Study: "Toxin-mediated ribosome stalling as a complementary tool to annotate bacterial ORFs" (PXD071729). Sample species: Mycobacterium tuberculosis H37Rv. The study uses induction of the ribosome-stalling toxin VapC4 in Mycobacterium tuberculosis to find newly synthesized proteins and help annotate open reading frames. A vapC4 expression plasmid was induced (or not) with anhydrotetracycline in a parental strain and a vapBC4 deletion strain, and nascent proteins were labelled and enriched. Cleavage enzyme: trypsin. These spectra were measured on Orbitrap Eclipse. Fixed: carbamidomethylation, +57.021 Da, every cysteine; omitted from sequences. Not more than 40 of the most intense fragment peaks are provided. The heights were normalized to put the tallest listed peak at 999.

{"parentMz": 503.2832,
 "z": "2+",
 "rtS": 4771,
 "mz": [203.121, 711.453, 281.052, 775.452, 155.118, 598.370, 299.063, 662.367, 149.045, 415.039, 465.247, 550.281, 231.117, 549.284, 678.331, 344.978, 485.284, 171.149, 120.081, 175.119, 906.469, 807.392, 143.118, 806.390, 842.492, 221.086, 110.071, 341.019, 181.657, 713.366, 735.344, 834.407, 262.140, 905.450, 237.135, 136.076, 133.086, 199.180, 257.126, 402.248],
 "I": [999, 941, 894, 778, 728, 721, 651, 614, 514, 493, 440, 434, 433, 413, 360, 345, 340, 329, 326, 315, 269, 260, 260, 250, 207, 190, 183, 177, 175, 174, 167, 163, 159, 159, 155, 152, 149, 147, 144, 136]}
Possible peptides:
#1 VMILM[+15.9949]LNR, 0.99
Formula: C43H80N12O11S2 | Theoretical neutral mass: 1004.5511 Da | Mass error: +0.7 ppm | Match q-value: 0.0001 | From protein: Probable fatty-acid-CoA ligase FadD5 (Fatty-acid-CoA synthetase) (Fatty-acid-CoA synthase) (fadD5, O07411) | Position in protein: 79-86 | Protein's organism: Mycobacterium tuberculosis
Assignments:
mz,ion
175.119,y1
203.121,a2
231.117,b2
402.248,y3
485.284,y4-CH4SO
549.284,y4
598.370,y5-CH4SO
662.367,y5
711.453,y6-CH4SO
775.452,y6
842.492,y7-CH4SO